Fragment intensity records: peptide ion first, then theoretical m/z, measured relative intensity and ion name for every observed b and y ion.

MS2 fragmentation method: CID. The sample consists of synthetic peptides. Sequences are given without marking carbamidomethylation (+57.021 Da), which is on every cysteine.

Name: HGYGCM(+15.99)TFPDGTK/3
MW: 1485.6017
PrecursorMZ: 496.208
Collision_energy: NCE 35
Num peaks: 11
361.623 38 b6²⁺
412.147 50 b7²⁺
415.172 12 b4
456.710 12 y8²⁺
485.681 100 b8²⁺
517.262 88 y5
575.203 25 b5
646.768 25 y11²⁺
664.330 12 y6
765.378 12 y7
823.286 25 b7

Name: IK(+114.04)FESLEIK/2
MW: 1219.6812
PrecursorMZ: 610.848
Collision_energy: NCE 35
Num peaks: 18
260.197 14 y2
356.229 15 b2
389.239 4 y3
433.237 1 y7²⁺
481.253 1 b7²⁺
502.324 3 y4
503.298 10 b3
537.795 2 b8²⁺
554.306 45 y8²⁺
589.356 17 y5
632.340 3 b4
718.398 15 y6
719.372 6 b5
832.456 4 b6
865.467 100 y7
961.499 22 b7
1074.583 9 b8
1107.604 2 y8

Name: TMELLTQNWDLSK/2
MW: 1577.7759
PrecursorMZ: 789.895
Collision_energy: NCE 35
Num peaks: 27
233.095 3 b2
234.145 5 y2
347.229 6 y3
362.138 13 b3
381.693 1 y6²⁺
462.256 21 y4
475.222 19 b4
496.246 3 y8²⁺
552.788 5 y9²⁺
588.306 25 b5
609.330 2 y10²⁺
648.335 15 y5
673.851 27 y11²⁺
689.354 14 b6
739.371 2 y12²⁺
762.378 53 y6
817.412 8 b7
890.437 32 y7
931.455 8 b8
991.484 100 y8
1104.568 37 y9
1117.535 18 b9
1217.652 20 y10
1232.562 9 b10
1345.646 15 b11
1346.695 21 y11
1432.678 7 b12

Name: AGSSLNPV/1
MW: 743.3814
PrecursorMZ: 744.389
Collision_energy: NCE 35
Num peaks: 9
215.139 4 y2
329.182 24 y3
416.214 5 b5
442.266 2 y4
529.298 3 y5
530.257 100 b6
616.330 4 y6
627.310 13 b7
673.352 1 y7

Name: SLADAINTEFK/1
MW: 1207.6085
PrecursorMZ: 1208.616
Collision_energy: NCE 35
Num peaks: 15
387.187 3 b4
423.224 7 y3
458.225 11 b5
524.271 16 y4
571.309 9 b6
638.314 62 y5
685.352 4 b7
751.398 21 y6
786.399 7 b8
822.436 100 y7
915.442 6 b9
937.463 18 y8
1008.500 23 y9
1062.510 10 b10
1121.584 2 y10

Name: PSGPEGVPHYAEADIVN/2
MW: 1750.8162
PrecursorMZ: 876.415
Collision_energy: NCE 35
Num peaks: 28
468.209 7 b5
525.230 3 b6
531.277 1 y5
611.280 6 b12²⁺
614.304 1 y11²⁺
624.299 42 b7
642.815 1 y12²⁺
646.799 5 b13²⁺
660.320 3 y6
704.312 78 b14²⁺
721.352 2 b8
731.357 4 y7
755.862 2 y14²⁺
760.854 100 b15²⁺
784.373 10 y15²⁺
810.389 99 b16²⁺
827.889 4 y16²⁺
858.410 14 b9
894.420 2 y8
1021.474 13 b10
1031.479 2 y9
1092.511 9 b11
1128.532 47 y10
1221.553 7 b12
1284.622 5 y12
1292.591 6 b13
1407.618 6 b14
1520.702 6 b15

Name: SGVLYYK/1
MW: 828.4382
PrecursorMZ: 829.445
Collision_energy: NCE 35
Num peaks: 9
244.129 13 b3
310.176 45 y2
357.213 32 b4
473.239 100 y3
520.277 78 b5
586.324 62 y4
683.340 47 b6
685.392 13 y5
742.413 4 y6

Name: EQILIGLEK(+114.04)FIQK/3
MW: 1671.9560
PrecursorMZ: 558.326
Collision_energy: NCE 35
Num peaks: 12
258.108 1 b2
388.255 1 y3
389.235 2 y5²⁺
453.756 3 y6²⁺
510.298 3 y7²⁺
535.324 3 y4
538.809 100 y8²⁺
595.351 47 y9²⁺
651.893 53 y10²⁺
708.435 37 y11²⁺
763.932 1 b12²⁺
777.462 1 y5

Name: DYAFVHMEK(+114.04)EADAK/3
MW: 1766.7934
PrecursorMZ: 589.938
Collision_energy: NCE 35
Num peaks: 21
218.150 9 y2
279.098 18 b2
333.177 1 y3
350.135 9 b3
388.201 1 y6²⁺
404.214 2 y4
452.722 1 y7²⁺
497.203 9 b4
518.242 4 y8²⁺
533.257 6 y5
618.279 2 b9²⁺
636.306 27 y10²⁺
682.801 3 b10²⁺
709.840 60 y11²⁺
718.319 2 b11²⁺
733.330 1 b6
745.359 100 y12²⁺
775.394 28 y6
811.351 2 b13²⁺
904.437 1 y7
993.413 1 b8